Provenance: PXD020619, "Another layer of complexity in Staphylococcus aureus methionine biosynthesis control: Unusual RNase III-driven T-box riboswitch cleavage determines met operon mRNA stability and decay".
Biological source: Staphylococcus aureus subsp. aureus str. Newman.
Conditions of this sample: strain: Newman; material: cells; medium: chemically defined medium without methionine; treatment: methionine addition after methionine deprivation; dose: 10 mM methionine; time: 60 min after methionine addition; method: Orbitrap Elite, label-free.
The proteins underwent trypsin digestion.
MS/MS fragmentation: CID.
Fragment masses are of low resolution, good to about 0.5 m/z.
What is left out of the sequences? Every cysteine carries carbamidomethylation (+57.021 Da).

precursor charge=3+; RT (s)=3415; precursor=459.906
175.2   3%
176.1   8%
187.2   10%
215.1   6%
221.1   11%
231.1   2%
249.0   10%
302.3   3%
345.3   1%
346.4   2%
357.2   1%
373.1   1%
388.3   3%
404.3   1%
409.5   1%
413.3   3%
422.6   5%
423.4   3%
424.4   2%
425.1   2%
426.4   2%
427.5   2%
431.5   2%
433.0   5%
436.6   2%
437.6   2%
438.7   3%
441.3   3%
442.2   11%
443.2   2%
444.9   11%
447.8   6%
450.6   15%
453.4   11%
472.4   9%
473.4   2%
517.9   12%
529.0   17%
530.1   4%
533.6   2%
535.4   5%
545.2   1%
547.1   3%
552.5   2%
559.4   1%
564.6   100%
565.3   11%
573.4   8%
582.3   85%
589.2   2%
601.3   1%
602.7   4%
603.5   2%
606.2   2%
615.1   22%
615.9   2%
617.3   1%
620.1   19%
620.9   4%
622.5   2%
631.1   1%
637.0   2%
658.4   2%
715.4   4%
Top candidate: DVETRLEFGSPK
Posterior probability: 0.95
Formula: C60H96N16O21
Monoisotopic mass: 1376.6936 Da
Intensity explained: 25%
Backbone bonds with an ion: 4 of 11
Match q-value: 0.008
Protein match: Putative universal stress protein SAV1710 (SAV1710, Q99TF3)
Protein positions: 82-93
Species: Staphylococcus aureus
Neutral mass: 1376.696 Da
Fragment assignments: 187.2 a2, 215.1 b2, 388.3 y4, 517.9 y9²⁺, 535.4 y5, 582.3 y10²⁺